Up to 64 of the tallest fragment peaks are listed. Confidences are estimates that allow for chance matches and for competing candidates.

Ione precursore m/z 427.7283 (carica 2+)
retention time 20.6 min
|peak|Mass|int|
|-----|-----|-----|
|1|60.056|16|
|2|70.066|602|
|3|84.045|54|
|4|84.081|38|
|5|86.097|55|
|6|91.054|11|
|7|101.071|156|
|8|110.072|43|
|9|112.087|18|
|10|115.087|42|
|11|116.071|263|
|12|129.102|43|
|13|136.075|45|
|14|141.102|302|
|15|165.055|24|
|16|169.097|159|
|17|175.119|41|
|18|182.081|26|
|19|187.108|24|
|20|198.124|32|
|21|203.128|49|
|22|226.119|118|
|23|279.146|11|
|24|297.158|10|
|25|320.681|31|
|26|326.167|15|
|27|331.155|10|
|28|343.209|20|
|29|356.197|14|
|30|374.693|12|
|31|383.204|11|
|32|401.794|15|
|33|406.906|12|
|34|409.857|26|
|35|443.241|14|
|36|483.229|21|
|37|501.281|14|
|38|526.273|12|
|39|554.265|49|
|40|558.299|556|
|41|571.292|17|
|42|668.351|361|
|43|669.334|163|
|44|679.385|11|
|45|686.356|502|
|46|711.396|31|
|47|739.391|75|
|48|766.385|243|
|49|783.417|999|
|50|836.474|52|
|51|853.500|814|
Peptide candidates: {"APQGSRAAP": 0.99}
Mods: none
Elemental formula: C35H59N13O12
Explained intensity: 75%
Backbone bonds with an ion: 6 of 8
From protein: Partner of Y14 and mago (PYM1, Q9BRP8)
Location: 127-135
Organism: Homo sapiens
Neutral mass: 853.442 Da
What each peak is: 116.07 [y1]; 187.11 [y2]; 501.28 [y5]; 558.30 [y6]; 686.36 [y7]; 783.42 [y8]; 169.10 [b2]; 297.16 [b3]; 668.35 [b7]; 739.39 [b8]; 669.33 [y7-17]; 766.39 [y8-17]; 383.20 [y8-18^2]; 279.15 [b3-18]; 326.17 [b7-17^2]; 141.10 [a2]; 711.40 [a8]; 198.12 [PQ-28 internal]; 226.12 [PQ internal]; 526.27 [PQGSR internal]; 70.07 [immonium P]; 84.05 [immonium Q-17]; 101.07 [immonium Q]; 112.09 [immonium R-17]

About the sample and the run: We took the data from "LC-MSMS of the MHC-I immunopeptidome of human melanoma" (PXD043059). Organism(s): Homo sapiens. Sample conditions: extract: MHC class I immunoprecipitated peptides. Which protease was used? None; the peptides were measured undigested. Acquisition was done on orbitrap.